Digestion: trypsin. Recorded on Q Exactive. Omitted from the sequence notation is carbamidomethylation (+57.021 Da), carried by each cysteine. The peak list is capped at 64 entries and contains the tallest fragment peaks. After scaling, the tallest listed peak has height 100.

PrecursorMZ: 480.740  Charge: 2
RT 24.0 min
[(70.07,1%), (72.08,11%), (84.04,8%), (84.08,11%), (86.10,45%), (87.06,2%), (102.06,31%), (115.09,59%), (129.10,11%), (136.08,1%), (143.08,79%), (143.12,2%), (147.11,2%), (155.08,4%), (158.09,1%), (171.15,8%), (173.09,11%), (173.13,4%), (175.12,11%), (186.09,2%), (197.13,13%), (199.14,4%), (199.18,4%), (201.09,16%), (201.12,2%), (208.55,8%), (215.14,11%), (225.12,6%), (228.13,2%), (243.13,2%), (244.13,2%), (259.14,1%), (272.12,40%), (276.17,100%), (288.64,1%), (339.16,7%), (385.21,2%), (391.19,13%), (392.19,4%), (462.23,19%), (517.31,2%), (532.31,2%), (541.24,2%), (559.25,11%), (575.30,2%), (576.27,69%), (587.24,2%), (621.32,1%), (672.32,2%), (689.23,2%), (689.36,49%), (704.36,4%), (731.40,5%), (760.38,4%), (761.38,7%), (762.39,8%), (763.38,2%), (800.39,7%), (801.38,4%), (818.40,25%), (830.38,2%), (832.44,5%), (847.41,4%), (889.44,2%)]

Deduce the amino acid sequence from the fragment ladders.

The precursor at m/z 480.740 with charge 2+ has a neutral mass of 959.465 Da.

y series | from C-terminus | start H2O + H+ (19.018):
y1 175.12: +156.10 = R
y2 276.17: +101.05 = T
y3 391.19: +115.02 = D
y4 462.23: +71.04 = A
y5 576.27: +114.04 = N
y6 689.36: +113.09 = L/I
y7 818.40: +129.04 = E
y8 889.44: +71.04 = A
From the end of the y ladder to the whole peptide (MH+): 71.03 = A

b ions, from the N-terminus, starting at a proton (1.007):
b2 143.08: +142.07 = perhaps A + A
b3 272.12: +129.04 = E
b4 385.21: +113.09 = L/I

The peptide AAELNADTR is the match, with a theoretical mass of 959.467 Da. Telling L from I takes more than these masses.

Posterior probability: 99%
Interpreted peaks: 84.04 [imm E-18], 86.10 [imm L/I], 87.06 [imm N], 102.06 [imm E], 115.09 [a2], 143.08 [b2], 158.09 [y1-17], 173.09 [internal AE-28], 175.12 [y1], 186.09 [internal NA], 201.09 [internal AE], 215.14 [internal EL-28], 225.12 [internal EL-18], 228.13 [internal LN], 243.13 [internal EL], 244.13 [a3], 259.14 [y2-17], 272.12 [b3], 276.17 [y2], 288.64 [y5^2], 385.21 [b4], 391.19 [y3], 462.23 [y4], 559.25 [y5-17], 576.27 [y5], 672.32 [y6-17], 689.36 [y6], 800.39 [y7-18], 801.38 [y7-17], 818.40 [y7], 889.44 [y8]